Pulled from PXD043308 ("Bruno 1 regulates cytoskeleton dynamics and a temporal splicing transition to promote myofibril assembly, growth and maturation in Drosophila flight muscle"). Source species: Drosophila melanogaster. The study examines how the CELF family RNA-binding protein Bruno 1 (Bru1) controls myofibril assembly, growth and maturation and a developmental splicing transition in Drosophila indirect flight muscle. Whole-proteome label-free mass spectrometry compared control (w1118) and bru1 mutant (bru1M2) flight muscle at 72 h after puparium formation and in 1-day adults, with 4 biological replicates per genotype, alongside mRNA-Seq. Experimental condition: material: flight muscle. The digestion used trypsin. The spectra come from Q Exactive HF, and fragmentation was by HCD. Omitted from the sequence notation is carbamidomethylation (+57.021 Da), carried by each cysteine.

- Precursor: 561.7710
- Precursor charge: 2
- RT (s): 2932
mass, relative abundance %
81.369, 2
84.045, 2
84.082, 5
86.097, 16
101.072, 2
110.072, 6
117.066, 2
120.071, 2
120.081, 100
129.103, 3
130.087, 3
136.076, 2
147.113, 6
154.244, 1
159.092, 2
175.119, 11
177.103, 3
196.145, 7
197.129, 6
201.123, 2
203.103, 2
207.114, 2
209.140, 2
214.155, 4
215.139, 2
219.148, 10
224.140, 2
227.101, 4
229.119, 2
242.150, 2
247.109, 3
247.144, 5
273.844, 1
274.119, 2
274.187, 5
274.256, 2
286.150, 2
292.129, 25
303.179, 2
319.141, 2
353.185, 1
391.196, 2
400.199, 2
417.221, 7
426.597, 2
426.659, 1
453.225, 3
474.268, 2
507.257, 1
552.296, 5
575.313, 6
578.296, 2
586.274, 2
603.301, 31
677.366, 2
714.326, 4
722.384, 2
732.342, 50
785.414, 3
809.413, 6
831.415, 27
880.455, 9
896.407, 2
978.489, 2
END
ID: SGFVEWNQR (firm)
Modified residues: none
Mass error: +1.8 ppm
Share of listed intensity explained: 68%
Backbone bonds with an ion: 7 of 8
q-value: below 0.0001
Protein match: Large ribosomal subunit protein mL44 (mRpL44, Q7K141)
Organism: Drosophila melanogaster
Observed mass: 1121.527 Da
Stretches of unproven order: S1-G2
Matched peaks: 84.045 [Imm-E-H2O], 101.072 [Imm-Q], 117.066 [a2], 120.081 [Imm-F], 159.092 [Imm-W], 175.119 [y1], 201.123 [internal VE-CO], 219.148 [internal FV-CO], 229.119 [internal VE], 247.144 [internal FV], 274.119 [b3-H2O], 286.150 [y2-NH3], 292.129 [b3], 303.179 [y2], 391.196 [b4], 400.199 [y3-NH3], 417.221 [y3], 586.274 [y4-NH3], 603.301 [y4], 714.326 [y5-H2O], 732.342 [y5], 831.415 [y6], 978.489 [y7]
Apparently also in the isolation window: QLASFTAEVR, charge 2, m/z 561.30; its peaks: 242.150 [b2], 274.187 [y2], 474.268 [y4], 575.313 [y5], 722.384 [y6], 809.413 [y7], 880.455 [y8]